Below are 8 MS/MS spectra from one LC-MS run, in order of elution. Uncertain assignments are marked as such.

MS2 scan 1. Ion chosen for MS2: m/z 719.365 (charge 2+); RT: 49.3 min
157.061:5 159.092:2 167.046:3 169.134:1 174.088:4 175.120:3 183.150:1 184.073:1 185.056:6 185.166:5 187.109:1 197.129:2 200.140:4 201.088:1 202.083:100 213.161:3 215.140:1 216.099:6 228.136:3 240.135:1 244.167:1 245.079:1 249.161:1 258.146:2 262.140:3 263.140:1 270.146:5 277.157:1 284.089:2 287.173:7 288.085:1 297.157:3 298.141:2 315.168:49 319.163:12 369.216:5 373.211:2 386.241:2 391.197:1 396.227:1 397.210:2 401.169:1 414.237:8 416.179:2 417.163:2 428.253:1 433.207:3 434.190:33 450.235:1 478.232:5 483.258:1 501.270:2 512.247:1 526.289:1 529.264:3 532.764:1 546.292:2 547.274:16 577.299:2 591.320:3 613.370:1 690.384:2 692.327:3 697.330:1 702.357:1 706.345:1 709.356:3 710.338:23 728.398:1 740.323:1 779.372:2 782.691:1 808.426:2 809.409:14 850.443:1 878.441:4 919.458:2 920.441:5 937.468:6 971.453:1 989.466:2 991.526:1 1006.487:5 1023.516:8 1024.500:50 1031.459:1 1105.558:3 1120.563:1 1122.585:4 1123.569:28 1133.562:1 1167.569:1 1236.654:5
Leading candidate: SNIVSQVYLN[Deamidated]GDK (confident)
Backbone bonds with an ion: 10 of 12
Annotated peaks: 262.140 -> y_2; 319.163 -> y_3; 434.190 -> y_4; 547.274 -> y_5; 710.338 -> y_6; 809.409 -> y_7; 937.468 -> y_8; 1024.500 -> y_9; 1123.569 -> y_10; 1236.654 -> y_11; 202.083 -> b_2; 315.168 -> b_3; 414.237 -> b_4; 501.270 -> b_5; 728.398 -> b_7; 416.179 -> y_4-H2O; 417.163 -> y_4-NH3; 529.264 -> y_5-H2O; 692.327 -> y_6-H2O; 919.458 -> y_8-H2O; 920.441 -> y_8-NH3; 1006.487 -> y_9-H2O; 1105.558 -> y_10-H2O; 184.073 -> b_2-H2O; 185.056 -> b_2-NH3; 297.157 -> b_3-H2O; 298.141 -> b_3-NH3; 396.227 -> b_4-H2O; 397.210 -> b_4-NH3; 483.258 -> b_5-H2O; 174.088 -> a_2; 287.173 -> a_3; 386.241 -> a_4; 185.166 -> internal IV-CO; 187.109 -> internal VS; 200.140 -> internal NI-CO; 213.161 -> internal IV; 216.099 -> internal SQ; 228.136 -> internal NI; 249.161 -> internal YL-CO; 263.140 -> internal VY; 277.157 -> internal YL; 288.085 -> internal N[Deamidated]GD; 391.197 -> internal QVY; 401.169 -> internal LN[Deamidated]GD; 428.253 -> internal IVSQ; 478.232 -> internal SQVY

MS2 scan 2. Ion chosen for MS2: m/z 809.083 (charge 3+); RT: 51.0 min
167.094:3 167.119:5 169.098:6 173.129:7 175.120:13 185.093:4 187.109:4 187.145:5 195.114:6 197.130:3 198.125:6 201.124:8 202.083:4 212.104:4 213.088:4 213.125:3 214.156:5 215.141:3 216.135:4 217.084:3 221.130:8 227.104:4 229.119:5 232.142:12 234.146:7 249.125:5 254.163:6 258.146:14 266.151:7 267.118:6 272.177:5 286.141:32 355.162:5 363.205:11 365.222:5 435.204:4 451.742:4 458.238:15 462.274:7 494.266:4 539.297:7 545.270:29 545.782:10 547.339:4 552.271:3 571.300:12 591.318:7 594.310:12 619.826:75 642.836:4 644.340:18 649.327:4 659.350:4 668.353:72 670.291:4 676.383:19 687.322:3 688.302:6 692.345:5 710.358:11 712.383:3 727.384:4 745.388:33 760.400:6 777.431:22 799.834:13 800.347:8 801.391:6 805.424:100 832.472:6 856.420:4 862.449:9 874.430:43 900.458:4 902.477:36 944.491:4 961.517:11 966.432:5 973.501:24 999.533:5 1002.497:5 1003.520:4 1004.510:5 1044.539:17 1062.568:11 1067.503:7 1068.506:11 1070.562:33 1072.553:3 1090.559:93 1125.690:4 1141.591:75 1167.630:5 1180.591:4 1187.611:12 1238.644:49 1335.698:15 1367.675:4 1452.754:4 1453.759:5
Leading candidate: [Carbamidomethyl]-LDPRPPVEEPPPAVETVSPEGR (possible); alternatively LD[Carbamidomethyl]PRPPVEEPPPAVETVSPEGR (unlikely)
The peaks do not settle the modification site.
Annotated peaks (best match): 175.120 -> y_1; 232.142 -> y_2; 458.238 -> y_4; 545.270 -> y_5; 644.340 -> y_6; 745.388 -> y_7; 874.430 -> y_8; 973.501 -> y_9; 1044.539 -> y_10; 1141.591 -> y_11; 571.300 -> y_11++; 1238.644 -> y_12; 619.826 -> y_12++; 1335.698 -> y_13; 668.353 -> y_13++; 1070.562 -> y_20++; 286.141 -> b_2; 539.297 -> b_4; 832.472 -> b_7; 961.517 -> b_8; 1090.559 -> b_9; 545.782 -> b_9++; 1187.611 -> b_10; 594.310 -> b_10++; 642.836 -> b_11++; 1452.754 -> b_13; 727.384 -> y_7-H2O; 856.420 -> y_8-H2O; 659.350 -> y_13-H2O++; 944.491 -> b_8-NH3; 1072.553 -> b_9-H2O; 258.146 -> a_2; 1062.568 -> a_9; 167.119 -> internal PP-CO; 169.098 -> internal PA; 173.129 -> internal TV-CO; 185.093 -> internal SP; 187.109 -> internal VS; 195.114 -> internal PP; 197.130 -> internal PV; 201.124 -> internal TV; 213.088 -> internal DP; 227.104 -> internal EP; 229.119 -> internal VE; 254.163 -> internal PR; 266.151 -> internal PPA; 363.205 -> internal PPPA; 365.222 -> internal PPAV; 462.274 -> internal PPPAV; 494.266 -> internal PPAVE; 547.339 -> internal PRPPV; 552.271 -> internal PPVEE; 591.318 -> internal PPPAVE; 649.327 -> internal PPVEEP; 676.383 -> internal PRPPVE; 1453.759 -> b_13 M+1

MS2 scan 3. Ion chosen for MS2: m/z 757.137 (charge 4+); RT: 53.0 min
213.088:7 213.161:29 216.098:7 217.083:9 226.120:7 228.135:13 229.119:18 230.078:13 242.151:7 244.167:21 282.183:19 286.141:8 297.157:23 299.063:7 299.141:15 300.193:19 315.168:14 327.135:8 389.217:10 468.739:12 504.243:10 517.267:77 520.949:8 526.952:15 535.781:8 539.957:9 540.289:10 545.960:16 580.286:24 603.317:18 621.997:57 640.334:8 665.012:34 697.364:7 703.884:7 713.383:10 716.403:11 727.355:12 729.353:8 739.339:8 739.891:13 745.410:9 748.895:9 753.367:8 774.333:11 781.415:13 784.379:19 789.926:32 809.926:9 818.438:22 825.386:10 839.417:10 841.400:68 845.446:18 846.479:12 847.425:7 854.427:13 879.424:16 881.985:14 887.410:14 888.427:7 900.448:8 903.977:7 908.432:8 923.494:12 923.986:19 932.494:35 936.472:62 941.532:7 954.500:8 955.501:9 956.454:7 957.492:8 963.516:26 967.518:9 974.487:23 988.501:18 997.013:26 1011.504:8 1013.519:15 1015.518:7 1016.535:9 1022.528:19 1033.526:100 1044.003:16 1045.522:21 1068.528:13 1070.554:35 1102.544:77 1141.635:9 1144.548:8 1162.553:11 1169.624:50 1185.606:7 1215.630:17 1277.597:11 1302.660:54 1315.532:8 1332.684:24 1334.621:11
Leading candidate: [Carbamidomethyl]-RPRPDREETLVTQIDEPPSYEEALK (unlikely); alternatively RPRPDREE[Carbamidomethyl]TLVTQIDEPPSYEEALK (unlikely); alternatively RPRPDRE[Carbamidomethyl]ETLVTQIDEPPSYEEALK (unlikely)
The peaks do not settle the modification site.
Annotated peaks (best match): 839.417 -> y_7; 936.472 -> y_8; 468.739 -> y_8++; 1033.526 -> y_9; 517.267 -> y_9++; 1277.597 -> y_11; 703.884 -> b_11++; 818.438 -> b_13++; 545.960 -> b_13+++; 932.494 -> b_15++; 621.997 -> b_15+++; 997.013 -> b_16++; 665.012 -> b_16+++; 697.364 -> b_17+++; 1015.518 -> y_9-H2O; 1144.548 -> y_10-H2O; 809.926 -> b_13-NH3++; 923.494 -> b_15-H2O++; 923.986 -> b_15-NH3++; 988.501 -> b_16-NH3++

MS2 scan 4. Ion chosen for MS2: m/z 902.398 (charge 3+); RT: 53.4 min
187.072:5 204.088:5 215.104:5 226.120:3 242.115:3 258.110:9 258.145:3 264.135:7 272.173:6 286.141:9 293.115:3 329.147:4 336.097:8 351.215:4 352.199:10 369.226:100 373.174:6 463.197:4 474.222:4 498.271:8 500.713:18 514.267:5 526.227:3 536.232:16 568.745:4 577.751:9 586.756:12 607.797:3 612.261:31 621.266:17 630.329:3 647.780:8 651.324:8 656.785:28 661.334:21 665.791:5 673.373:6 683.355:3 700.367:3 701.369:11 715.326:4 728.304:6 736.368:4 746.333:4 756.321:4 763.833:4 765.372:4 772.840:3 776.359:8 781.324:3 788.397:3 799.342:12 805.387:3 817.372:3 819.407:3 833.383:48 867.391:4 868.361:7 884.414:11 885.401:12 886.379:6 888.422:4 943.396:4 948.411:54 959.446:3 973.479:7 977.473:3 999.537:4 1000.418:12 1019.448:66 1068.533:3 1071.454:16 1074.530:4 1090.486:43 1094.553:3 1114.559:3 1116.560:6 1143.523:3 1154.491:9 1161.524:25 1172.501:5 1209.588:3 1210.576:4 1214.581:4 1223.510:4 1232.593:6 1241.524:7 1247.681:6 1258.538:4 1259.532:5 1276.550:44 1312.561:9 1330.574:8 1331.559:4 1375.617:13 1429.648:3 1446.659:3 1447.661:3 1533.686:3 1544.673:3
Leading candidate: APS[Phospho]PPPTASGGATSAVDAAADGDYEPPR (likely); alternatively PAS[Phospho]PPPTASGGATSAVDAAADGDYEPPR (unlikely)
Two adjacent residues could be the other way round.
Annotated peaks (best match): 272.173 -> y_2; 369.226 -> y_3; 498.271 -> y_4; 661.334 -> y_5; 776.359 -> y_6; 833.383 -> y_7; 948.411 -> y_8; 1019.448 -> y_9; 1090.486 -> y_10; 1161.524 -> y_11; 1276.550 -> y_12; 1375.617 -> y_13; 1446.659 -> y_14; 1533.686 -> y_15; 336.097 -> b_3; 728.304 -> b_7; 799.342 -> b_8; 886.379 -> b_9; 943.396 -> b_10; 1000.418 -> b_11; 1071.454 -> b_12; 1172.501 -> b_13; 1259.532 -> b_14; 1330.574 -> b_15; 1429.648 -> b_16; 1544.673 -> b_17; 351.215 -> y_3-H2O; 352.199 -> y_3-NH3; 1258.538 -> y_12-H2O; 630.329 -> b_7-H3PO4; 701.369 -> b_8-H3PO4; 788.397 -> b_9-H3PO4; 868.361 -> b_9-H2O; 973.479 -> b_12-H3PO4; 1074.530 -> b_13-H3PO4; 1154.491 -> b_13-H2O; 1241.524 -> b_14-H2O; 1232.593 -> b_15-H3PO4; 1312.561 -> b_15-H2O; 187.072 -> internal DA; 215.104 -> internal VD; 258.110 -> internal DAA; 258.145 -> internal SAV; 286.141 -> internal AVD; 293.115 -> internal YE; 329.147 -> internal DAAA; 373.174 -> internal SAVD; 1447.661 -> y_14 M+1

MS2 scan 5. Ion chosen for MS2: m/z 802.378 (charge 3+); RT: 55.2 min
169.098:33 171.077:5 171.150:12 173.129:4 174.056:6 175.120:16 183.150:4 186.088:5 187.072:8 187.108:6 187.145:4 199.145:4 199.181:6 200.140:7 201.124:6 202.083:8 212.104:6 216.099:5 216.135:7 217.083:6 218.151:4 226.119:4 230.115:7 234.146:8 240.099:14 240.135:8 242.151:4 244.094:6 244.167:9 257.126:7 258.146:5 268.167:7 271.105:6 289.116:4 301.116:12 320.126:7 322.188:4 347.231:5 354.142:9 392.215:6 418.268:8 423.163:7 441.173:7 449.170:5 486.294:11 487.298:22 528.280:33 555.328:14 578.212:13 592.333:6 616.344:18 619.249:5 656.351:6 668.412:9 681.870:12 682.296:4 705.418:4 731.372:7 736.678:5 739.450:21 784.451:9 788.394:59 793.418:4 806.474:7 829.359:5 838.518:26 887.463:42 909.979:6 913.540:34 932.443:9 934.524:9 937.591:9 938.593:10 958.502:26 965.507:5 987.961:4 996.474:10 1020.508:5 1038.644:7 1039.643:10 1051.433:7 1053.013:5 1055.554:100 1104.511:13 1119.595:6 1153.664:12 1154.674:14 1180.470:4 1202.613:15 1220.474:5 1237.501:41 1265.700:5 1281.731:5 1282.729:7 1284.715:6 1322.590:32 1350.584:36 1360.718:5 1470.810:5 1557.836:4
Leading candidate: DANLQEQTEEGLPAVGDEQLAR + a sodium ion in place of a proton (+21.982 Da) (site open) (probable)
Annotated peaks: 175.120 -> y_1; 487.298 -> y_4; 616.344 -> y_5; 731.372 -> y_6; 788.394 -> y_7; 887.463 -> y_8; 958.502 -> y_9; 1055.554 -> y_10; 528.280 -> y_10++; 932.443 -> y_17++; 996.474 -> y_18++; 1053.013 -> y_19++; 187.072 -> b_2; 301.116 -> b_3; 1051.433 -> b_9; 1180.470 -> b_10; 1237.501 -> b_11; 1350.584 -> b_12; 987.961 -> y_18-NH3++; 1220.474 -> b_11-NH3; 1322.590 -> a_12; 169.098 -> internal PA; 186.088 -> internal AN; 212.104 -> internal QT-H2O; 230.115 -> internal QT; 242.151 -> internal LQ; 268.167 -> internal GLP

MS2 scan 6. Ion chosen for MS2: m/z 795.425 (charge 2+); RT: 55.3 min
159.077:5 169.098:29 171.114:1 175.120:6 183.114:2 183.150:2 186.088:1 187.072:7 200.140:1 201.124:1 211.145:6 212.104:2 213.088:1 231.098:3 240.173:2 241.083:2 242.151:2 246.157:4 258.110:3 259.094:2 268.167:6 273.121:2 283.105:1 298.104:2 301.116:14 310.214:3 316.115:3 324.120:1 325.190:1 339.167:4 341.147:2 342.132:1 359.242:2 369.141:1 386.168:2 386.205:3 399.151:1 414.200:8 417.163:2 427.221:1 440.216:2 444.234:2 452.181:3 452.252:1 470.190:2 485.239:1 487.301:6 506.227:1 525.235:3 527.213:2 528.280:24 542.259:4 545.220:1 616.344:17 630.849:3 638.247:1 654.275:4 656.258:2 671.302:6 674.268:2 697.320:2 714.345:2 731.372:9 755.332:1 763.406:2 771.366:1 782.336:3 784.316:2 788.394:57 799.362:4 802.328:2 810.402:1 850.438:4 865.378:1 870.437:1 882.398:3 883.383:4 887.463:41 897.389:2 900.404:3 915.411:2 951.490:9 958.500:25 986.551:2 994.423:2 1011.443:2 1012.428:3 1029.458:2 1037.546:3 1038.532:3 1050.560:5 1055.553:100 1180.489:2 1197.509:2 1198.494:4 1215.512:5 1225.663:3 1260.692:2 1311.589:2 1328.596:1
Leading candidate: not identified

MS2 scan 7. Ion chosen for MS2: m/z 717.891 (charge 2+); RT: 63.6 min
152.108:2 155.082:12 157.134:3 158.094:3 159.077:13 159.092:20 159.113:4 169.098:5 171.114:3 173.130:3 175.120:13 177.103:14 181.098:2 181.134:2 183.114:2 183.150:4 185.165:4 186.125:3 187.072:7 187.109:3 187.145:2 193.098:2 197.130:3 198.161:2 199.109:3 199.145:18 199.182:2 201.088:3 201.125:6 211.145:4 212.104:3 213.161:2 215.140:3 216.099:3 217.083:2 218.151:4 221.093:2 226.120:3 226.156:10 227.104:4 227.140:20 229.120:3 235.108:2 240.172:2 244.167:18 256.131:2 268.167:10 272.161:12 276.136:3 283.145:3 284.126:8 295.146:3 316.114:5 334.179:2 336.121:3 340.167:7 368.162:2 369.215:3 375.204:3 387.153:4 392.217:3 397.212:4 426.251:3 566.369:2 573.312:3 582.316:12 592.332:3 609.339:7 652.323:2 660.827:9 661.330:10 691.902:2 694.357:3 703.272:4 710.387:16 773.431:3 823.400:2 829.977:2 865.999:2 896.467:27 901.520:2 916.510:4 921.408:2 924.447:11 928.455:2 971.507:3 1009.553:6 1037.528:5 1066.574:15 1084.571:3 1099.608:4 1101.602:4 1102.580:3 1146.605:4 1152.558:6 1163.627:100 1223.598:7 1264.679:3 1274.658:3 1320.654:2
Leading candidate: [Carbamidomethyl]-LTPGLWTSAYLR (probable)
Backbone bonds with an ion: 8 of 11
Annotated peaks: 175.120 -> y_1; 609.339 -> y_5; 710.387 -> y_6; 896.467 -> y_7; 1009.553 -> y_8; 1066.574 -> y_9; 1163.627 -> y_10; 582.316 -> y_10++; 1264.679 -> y_11; 171.114 -> b_1; 272.161 -> b_2; 369.215 -> b_3; 158.094 -> y_1-NH3; 1146.605 -> y_10-NH3; 573.312 -> y_10-H2O++; 244.167 -> a_2; 155.082 -> internal PG; 159.077 -> internal SA; 181.098 -> internal TP-H2O; 199.109 -> internal TP; 235.108 -> internal AY; 256.131 -> internal TPG; 268.167 -> internal PGL; 159.092 -> Imm-W

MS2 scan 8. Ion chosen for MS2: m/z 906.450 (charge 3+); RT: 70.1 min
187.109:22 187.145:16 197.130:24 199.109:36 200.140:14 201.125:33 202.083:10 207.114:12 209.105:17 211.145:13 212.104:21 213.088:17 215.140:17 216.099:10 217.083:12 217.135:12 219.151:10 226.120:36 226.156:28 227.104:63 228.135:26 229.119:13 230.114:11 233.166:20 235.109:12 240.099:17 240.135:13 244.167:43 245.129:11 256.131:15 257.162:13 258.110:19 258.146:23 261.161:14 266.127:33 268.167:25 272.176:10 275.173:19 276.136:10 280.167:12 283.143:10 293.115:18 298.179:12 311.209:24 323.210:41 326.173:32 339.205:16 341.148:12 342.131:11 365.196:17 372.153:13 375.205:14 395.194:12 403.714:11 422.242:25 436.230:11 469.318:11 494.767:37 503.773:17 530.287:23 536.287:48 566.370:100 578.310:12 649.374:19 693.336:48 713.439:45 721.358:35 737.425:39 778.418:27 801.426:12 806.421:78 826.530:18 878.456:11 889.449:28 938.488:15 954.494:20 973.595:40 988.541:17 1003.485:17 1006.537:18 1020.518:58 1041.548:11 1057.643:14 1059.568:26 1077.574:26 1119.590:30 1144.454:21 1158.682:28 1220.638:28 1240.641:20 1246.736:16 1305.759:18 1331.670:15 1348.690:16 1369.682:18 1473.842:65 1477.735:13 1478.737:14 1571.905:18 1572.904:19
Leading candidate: AH[Carbamidomethyl]VAAADLVTAYEQTVNQEINFQK (possible); alternatively [Carbamidomethyl]-AHVAAADLVTAYEQTVNQEINFQK (unlikely)
The peaks do not settle the modification site.
Annotated peaks (best match): 275.173 -> y_2; 422.242 -> y_3; 536.287 -> y_4; 649.374 -> y_5; 778.418 -> y_6; 1020.518 -> y_8; 1119.590 -> y_9; 1220.638 -> y_10; 1348.690 -> y_11; 1477.735 -> y_12; 266.127 -> b_2; 365.196 -> b_3; 436.230 -> b_4; 578.310 -> b_6; 693.336 -> b_7; 806.421 -> b_8; 403.714 -> b_8++; 1006.537 -> b_10; 503.773 -> b_10++; 1077.574 -> b_11; 1240.641 -> b_12; 1369.682 -> b_13; 257.162 -> y_2-H2O; 258.146 -> y_2-NH3; 889.449 -> y_7-NH3; 1003.485 -> y_8-NH3; 1331.670 -> y_11-NH3; 494.767 -> b_10-H2O++; 1059.568 -> b_11-H2O; 530.287 -> b_11-H2O++; 258.110 -> internal AAD; 372.153 -> internal NQE; 375.205 -> internal INF; 1478.737 -> y_12 M+1

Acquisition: Proteolysis: trypsin. Data were collected with HCD fragmentation on Orbitrap Fusion.